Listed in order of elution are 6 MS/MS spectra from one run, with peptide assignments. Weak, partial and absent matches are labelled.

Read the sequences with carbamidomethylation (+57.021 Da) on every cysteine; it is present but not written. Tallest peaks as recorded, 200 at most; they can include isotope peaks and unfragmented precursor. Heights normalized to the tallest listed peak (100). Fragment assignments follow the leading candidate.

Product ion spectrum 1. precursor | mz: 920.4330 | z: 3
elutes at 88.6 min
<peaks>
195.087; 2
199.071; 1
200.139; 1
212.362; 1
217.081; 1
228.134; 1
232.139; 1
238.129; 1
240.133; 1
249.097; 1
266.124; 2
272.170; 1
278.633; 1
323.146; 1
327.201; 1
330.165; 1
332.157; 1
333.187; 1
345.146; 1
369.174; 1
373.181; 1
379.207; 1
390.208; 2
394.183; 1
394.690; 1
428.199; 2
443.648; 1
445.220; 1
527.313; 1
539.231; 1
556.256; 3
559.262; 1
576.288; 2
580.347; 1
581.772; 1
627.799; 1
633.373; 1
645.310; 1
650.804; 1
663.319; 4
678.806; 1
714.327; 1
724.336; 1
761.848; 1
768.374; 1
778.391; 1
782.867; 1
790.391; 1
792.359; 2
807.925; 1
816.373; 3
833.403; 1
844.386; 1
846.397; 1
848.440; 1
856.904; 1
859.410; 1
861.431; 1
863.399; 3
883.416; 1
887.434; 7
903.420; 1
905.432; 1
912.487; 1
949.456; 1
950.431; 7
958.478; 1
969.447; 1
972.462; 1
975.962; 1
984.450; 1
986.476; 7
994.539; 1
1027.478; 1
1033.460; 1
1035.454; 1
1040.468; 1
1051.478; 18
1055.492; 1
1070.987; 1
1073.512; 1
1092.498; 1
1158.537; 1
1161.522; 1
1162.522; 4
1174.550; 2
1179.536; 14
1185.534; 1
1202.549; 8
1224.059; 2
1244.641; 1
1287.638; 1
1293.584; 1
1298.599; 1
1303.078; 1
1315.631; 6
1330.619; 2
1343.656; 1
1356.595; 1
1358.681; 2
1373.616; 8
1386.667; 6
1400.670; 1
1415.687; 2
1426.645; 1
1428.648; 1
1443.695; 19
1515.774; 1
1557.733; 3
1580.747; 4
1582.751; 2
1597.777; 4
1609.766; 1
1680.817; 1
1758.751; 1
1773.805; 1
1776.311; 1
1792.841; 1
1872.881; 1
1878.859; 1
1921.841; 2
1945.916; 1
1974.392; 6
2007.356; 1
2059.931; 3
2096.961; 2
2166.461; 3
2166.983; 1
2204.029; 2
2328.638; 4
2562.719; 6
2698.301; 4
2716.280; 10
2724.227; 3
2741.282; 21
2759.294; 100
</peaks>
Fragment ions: 232.139 [y2 +GR]; 333.187 [y3 +T]; 390.208 [y4 +G]; 576.288 [y5 +W]; 663.319 [y6 +S]; 792.359 [y7 +E]; 863.399 [y8 +A]; 950.431 [y9 +S]; 1051.478 [y10 +T]; 1179.536 [y11 +Q]; 1373.616 [y13 +GH]; 1557.733 [y15 +LA]; 1773.805 [y17 +SE]; 1872.881 [y18 +V]; 972.462 [y19++ +A]; 2204.029 [y21 +PY]; 428.199 [b3 +[Carbamyl]-NNR]; 556.256 [b4 +Q]; 278.633 [b4++]; 816.373 [b6 +PY]; 986.476 [b8 +AV]; 1073.512 [b9 +S]; 1202.549 [b10 +E]; 1315.631 [b11 +L]; 1386.667 [b12 +A]; 1443.695 [b13 +G]; 1580.747 [b14 +H]; 905.432 [b16++ +QT]; 2096.961 [b19 +SAE]; 1092.498 [b20++ +S]; 1185.534 [b21++ +W]; 373.181 [y4-NH3]; 559.262 [y5-NH3]; 645.310 [y6-H2O]; 1033.460 [y10-H2O]; 1161.522 [y11-H2O]; 1356.595 [y13-NH3]; 539.231 [b4-NH3]; 969.447 [b8-NH3]; 1055.492 [b9-H2O]; 1298.599 [b11-NH3]; 846.397 [b15-NH3++]; 1792.841 [b16-NH3]; 1878.859 [b17-H2O]; 975.962 [b18-NH3++]; 1040.468 [b19-NH3++]; 958.478 [a8]; 1174.550 [a10]; 1287.638 [a11]; 1358.681 [a12]; 2759.294 [prec]; 195.087 [GH internal]; 199.071 [SE-H2O internal]; 217.081 [SE internal]; 238.129 [HQ-CO internal]; 266.124 [HQ internal]; 323.146 [GHQ internal]; 330.165 [SEL internal]; 332.157 [PYA internal]; 379.207 [LAGH internal]; 394.183 [AGHQ internal]
Putative IDs:
- [Carbamyl]-NNRQPYAVSELAGHQTSAESWGTGR	fairly confident, 85%
- something unlisted	doubtful, 15%
Residues the ladder does not order: N1-R3, P5-Y6, G24-R25

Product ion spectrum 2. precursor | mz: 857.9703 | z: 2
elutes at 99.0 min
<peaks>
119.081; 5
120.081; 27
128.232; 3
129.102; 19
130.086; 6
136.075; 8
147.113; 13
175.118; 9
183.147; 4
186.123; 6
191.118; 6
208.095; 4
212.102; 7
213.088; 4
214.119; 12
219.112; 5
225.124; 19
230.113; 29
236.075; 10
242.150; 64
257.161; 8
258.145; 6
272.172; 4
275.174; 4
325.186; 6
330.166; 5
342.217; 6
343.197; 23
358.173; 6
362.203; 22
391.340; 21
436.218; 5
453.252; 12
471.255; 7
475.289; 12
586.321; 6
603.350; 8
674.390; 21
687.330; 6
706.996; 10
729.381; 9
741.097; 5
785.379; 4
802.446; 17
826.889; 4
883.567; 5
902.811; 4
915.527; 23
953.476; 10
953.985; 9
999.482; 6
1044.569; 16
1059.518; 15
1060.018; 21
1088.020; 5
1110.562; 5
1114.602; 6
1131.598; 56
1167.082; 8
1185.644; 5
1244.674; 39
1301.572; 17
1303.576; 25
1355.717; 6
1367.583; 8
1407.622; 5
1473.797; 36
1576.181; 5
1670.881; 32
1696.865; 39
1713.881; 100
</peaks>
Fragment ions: 147.113 [y1 +K]; 275.174 [y2 +Q]; 362.203 [y3 +S]; 475.289 [y4 +L]; 603.350 [y5 +Q]; 674.390 [y6 +A]; 802.446 [y7 +Q]; 915.527 [y8 +L]; 1044.569 [y9 +E]; 1131.598 [y10 +S]; 1244.674 [y11 +L]; 1473.797 [y13 +TQ]; 242.150 [b2 +LQ]; 343.197 [b3 +T]; 471.255 [b4 +Q]; 129.102 [y1-H2O]; 130.086 [y1-NH3]; 257.161 [y2-H2O]; 258.145 [y2-NH3]; 586.321 [y5-NH3]; 1355.717 [y12-NH3]; 225.124 [b2-NH3]; 325.186 [b3-H2O]; 453.252 [b4-H2O]; 212.102 [QT-H2O internal]; 230.113 [QT internal]; 330.166 [LSE internal]; 358.173 [QTQ internal]
Putative IDs:
- LQTQLSELQAQLSQK	confident, 99%
Cleavage: one end was not made by the enzyme
Residues the ladder does not order: L1-Q2

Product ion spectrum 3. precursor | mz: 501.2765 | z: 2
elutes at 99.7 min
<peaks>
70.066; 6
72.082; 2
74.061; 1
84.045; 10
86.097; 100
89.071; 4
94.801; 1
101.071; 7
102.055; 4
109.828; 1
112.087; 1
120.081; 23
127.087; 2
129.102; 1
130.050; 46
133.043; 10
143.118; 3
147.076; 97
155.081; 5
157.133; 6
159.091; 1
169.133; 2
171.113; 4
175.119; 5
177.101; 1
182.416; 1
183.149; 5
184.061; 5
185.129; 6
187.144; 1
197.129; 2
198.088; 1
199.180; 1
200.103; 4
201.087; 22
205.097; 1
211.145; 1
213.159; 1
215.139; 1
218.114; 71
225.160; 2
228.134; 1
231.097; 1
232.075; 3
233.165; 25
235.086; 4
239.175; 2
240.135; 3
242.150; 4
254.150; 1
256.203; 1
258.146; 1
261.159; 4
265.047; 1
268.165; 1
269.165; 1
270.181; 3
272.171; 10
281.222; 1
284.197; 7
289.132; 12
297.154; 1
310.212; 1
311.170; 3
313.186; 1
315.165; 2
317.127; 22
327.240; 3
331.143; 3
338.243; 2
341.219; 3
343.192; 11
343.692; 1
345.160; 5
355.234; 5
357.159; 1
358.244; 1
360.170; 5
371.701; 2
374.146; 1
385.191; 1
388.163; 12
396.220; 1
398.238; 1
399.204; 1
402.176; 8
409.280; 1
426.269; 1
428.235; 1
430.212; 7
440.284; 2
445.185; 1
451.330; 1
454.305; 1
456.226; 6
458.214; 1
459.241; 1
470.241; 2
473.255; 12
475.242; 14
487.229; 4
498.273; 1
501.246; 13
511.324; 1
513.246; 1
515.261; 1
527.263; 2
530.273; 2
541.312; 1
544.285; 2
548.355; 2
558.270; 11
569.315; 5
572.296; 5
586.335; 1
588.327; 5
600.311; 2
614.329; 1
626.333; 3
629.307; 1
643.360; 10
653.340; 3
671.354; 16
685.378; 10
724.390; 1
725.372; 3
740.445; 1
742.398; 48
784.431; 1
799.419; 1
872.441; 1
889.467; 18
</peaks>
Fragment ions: 147.076 [y1 +Q]; 218.114 [y2 +A]; 185.129 [b2 +LA]; 345.160 [b3 +C]; 402.176 [b4 +G]; 614.329 [b6 +VI]; 671.354 [b7 +G]; 784.431 [b8 +I]; 130.050 [y1-NH3]; 200.103 [y2-H2O]; 201.087 [y2-NH3]; 313.186 [y3-H2O]; 653.340 [b7-H2O]; 157.133 [a2]; 586.335 [a6]; 643.360 [a7]; 143.118 [IG-CO internal]; 171.113 [IG internal]; 213.159 [VI internal]; 232.075 [AC internal]; 242.150 [GIA internal]; 270.181 [GVI internal]; 284.197 [IGI internal]; 317.127 [CGV internal]; 355.234 [IGIA internal]; 388.163 [ACGV internal]; 430.212 [CGVI internal]; 72.082 [imm(V)]; 84.045 [imm(Q-NH3)]; 86.097 [imm(L/I)]; 101.071 [imm(Q)]; 133.043 [imm(C(cam))]
Putative IDs:
- LACGVIGIAQ	leaning, 80%
- something unlisted	doubtful, 20%

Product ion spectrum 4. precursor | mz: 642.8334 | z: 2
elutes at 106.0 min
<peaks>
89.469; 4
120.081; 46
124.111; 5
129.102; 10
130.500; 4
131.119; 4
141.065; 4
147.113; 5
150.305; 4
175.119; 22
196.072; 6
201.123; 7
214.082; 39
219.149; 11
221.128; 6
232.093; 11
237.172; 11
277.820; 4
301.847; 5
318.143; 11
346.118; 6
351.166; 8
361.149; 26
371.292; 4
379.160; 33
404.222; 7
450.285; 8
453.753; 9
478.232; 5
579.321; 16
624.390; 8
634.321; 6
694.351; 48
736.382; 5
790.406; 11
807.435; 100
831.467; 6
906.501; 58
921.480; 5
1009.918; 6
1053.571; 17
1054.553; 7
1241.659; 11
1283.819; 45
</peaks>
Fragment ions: 175.119 [y1 +R]; 450.285 [y3 +FK]; 579.321 [y4 +E]; 694.351 [y5 +D]; 807.435 [y6 +L]; 404.222 [y6++]; 906.501 [y7 +V]; 453.753 [y7++]; 1053.571 [y8 +F]; 232.093 [b2 +[Carbamyl]-ST]; 379.160 [b3 +F]; 478.232 [b4 +V]; 790.406 [y6-NH3]; 214.082 [b2-H2O]; 361.149 [b3-H2O]; 351.166 [a3]; 634.321 [prec-NH3++]; 120.081 [imm(F)]
Putative IDs:
- [Carbamyl]-STFVLDEFKR	fairly confident, 85%
- something unlisted	doubtful, 15%
Residues the ladder does not order: S1-T2, F8-K9

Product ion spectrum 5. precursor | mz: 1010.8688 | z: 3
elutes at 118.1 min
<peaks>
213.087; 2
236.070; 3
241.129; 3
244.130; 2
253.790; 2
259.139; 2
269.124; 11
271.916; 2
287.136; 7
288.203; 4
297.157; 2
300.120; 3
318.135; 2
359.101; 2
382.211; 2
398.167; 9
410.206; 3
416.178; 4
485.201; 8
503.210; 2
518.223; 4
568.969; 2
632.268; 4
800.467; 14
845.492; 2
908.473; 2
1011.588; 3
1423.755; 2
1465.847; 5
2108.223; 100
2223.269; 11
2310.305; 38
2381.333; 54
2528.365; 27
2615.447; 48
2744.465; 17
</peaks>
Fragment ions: 288.203 [y2 +IR]; 800.467 [y7]; 1465.847 [y14]; 2108.223 [y19]; 2223.269 [y20 +D]; 2310.305 [y21 +S]; 2381.333 [y22 +A]; 2528.365 [y23 +F]; 2615.447 [y24 +S]; 2744.465 [y25 +E]; 287.136 [b3 +[Carbamyl]-AAT]; 416.178 [b4 +E]; 503.210 [b5 +S]; 269.124 [b3-H2O]; 398.167 [b4-H2O]; 485.201 [b5-H2O]; 632.268 [b6-H2O]; 259.139 [a3]; 213.087 [DP internal]; 300.120 [SDP internal]
Putative IDs:
- [Carbamyl]-AATESFASDPILYRPVAVALDTKGPEIR	tentative, 40%
- something unlisted	tentative, 60%

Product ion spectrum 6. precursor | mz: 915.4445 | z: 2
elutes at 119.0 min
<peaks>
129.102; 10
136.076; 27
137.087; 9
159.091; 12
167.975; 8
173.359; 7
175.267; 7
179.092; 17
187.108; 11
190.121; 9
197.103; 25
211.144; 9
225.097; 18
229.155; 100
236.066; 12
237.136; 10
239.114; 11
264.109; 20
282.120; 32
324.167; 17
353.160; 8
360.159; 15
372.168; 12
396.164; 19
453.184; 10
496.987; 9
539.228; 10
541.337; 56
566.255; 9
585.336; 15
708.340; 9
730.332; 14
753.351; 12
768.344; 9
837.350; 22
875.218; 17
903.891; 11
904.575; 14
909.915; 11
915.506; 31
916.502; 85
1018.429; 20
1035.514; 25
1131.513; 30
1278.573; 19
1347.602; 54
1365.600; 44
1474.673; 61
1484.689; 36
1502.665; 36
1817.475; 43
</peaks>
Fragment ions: 229.155 [y2 +PL]; 282.120 [b2 +[Carbamyl]-TH]; 396.164 [b3 +N]; 453.184 [b4 +G]; 1018.429 [b9]; 1131.513 [b10 +L]; 566.255 [b10++]; 1278.573 [b11 +F]; 1365.600 [b12 +S]; 1502.665 [b13 +H]; 211.144 [y2-H2O]; 264.109 [b2-H2O]; 837.350 [b8-H2O]; 1347.602 [b12-H2O]; 1474.673 [a13]; 187.108 [SV internal]; 197.103 [SH-CO internal]; 225.097 [SH internal]; 237.136 [HV internal]; 324.167 [SHV internal]; 372.168 [FSH internal]; 136.076 [imm(Y)]
Putative IDs:
- [Carbamyl]-THNGESVSYLFSHVPL	fairly confident, 85%
- something unlisted	doubtful, 15%
Residues the ladder does not order: T1-H2, E5-Y9, P15-L16

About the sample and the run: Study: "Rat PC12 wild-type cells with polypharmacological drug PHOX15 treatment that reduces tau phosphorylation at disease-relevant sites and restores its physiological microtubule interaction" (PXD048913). Sample origin: Rattus norvegicus. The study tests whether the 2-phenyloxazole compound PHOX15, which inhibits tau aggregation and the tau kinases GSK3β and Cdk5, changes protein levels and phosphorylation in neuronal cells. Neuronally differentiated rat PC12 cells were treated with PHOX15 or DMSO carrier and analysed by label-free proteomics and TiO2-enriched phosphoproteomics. The proteins underwent trypsin digestion. The mass spectrometer used for acquisition was Q Exactive.